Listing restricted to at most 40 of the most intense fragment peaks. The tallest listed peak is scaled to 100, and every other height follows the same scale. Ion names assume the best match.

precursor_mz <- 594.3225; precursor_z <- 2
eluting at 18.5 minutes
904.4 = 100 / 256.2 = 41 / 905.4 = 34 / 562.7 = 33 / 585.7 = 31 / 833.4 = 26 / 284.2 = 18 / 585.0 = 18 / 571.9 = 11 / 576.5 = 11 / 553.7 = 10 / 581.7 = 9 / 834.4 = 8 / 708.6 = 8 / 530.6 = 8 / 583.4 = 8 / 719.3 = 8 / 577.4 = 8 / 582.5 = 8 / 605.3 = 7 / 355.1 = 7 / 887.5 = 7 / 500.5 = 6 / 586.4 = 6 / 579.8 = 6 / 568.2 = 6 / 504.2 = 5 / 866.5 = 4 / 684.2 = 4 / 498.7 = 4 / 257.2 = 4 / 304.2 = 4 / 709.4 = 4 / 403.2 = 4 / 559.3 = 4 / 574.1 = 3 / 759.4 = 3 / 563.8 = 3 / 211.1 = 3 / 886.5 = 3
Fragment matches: 304.2 (y2 +ER); 403.2 (y3 +V); 504.2 (y4 +T); 605.3 (y5 +T); 719.3 (y6 +N); 833.4 (y7 +N); 904.4 (y8 +A); 284.2 (b2 +(cam)-LI); 355.1 (b3 +A); 583.4 (b5 +NN); 886.5 (y8-H2O); 887.5 (y8-NH3); 866.5 (b8-H2O); 256.2 (a2); 585.7 (precursor-H2O++); 834.4 (y7 13C); 905.4 (y8 13C)
Assignment: (cam)-LIANNTTVER
P(correct): 65%

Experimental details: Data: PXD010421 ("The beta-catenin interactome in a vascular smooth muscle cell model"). The sample material stems from Rattus norvegicus. Experimental condition: strain: A10 (ATCC CRL-1476); material: aortic vascular smooth muscle cells; medium: high glucose DMEM with 10% fetal bovine serum; treatment: rabbit serum control pull-down; extract: immunoprecipitate eluate. The enzyme used for digestion was trypsin. Spectra were acquired by CID fragmentation; the instrument was LTQ Orbitrap Elite. MS2 resolution: low (0.5 m/z tolerance).